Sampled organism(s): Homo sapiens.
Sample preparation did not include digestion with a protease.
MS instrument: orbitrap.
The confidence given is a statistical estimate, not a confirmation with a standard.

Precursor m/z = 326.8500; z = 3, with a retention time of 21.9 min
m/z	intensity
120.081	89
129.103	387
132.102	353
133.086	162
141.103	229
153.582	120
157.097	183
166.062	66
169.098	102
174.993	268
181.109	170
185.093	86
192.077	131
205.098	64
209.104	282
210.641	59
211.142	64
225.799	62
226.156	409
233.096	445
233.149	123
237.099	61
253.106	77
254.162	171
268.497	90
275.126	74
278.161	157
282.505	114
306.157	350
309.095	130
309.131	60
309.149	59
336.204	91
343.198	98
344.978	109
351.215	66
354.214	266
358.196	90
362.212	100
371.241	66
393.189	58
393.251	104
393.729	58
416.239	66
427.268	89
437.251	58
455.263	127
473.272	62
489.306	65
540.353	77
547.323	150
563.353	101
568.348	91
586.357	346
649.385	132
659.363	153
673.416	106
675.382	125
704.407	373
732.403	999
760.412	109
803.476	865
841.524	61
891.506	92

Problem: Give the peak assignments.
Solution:
132.102  y1
157.097  a2
185.093  b2
233.149  y2
343.198  y3-H2O
362.212  y6^2+
393.189  b4
437.251  y8-H2O^2+
489.306  y4
568.348  y5-H2O
586.357  y5
891.506  y8

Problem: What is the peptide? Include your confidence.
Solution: SPAHPKQTL (99%)